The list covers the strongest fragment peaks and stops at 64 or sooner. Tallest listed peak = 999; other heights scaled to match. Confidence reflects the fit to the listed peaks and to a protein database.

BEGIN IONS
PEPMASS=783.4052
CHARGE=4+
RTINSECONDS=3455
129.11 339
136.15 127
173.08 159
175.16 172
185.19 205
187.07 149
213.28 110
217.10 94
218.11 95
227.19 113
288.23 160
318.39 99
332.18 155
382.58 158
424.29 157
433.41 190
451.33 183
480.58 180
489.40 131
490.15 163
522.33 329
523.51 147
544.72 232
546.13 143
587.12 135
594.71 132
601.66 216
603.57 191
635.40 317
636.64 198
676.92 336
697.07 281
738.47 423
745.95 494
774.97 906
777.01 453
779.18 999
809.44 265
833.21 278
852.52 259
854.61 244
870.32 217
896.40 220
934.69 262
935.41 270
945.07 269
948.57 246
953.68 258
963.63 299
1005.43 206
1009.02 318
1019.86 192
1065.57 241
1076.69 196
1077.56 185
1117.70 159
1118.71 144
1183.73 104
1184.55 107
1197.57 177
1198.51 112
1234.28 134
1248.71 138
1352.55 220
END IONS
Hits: {"NSKPVHTTILNPHIHLMGDESACIAYIR": "secure, 99%"}
Theoretical neutral mass: 3129.5852 Da
Precursor mass error: +2.1 ppm
Bonds covered: 15 of 27
Protein's organism: Mus musculus
Peaks accounted for: prec-H2O++++ (779.18), b21+++ (774.97), b20+++ (745.95), b14++ (777.01), y6+ (738.47), y4+ (522.33), y5+ (635.40), y17++ (963.63), y7+ (809.44), y25+++ (934.69), y8+ (896.40), y24++ (1352.55), b11++ (603.57), b8++ (433.41), y3+ (451.33), y11+ (1197.57), y1+ (175.16), y2+ (288.23), b6++ (332.18), y4+ isotope (523.51), b23++ (1248.71), imm. Y (136.15), y11+ isotope (1198.51), y5++ (318.39)

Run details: The material is from Mus musculus. Proteins were digested with trypsin. Data were collected with HCD fragmentation on Orbitrap Fusion. Low-resolution MS/MS; allow 0.5 m/z on fragment masses.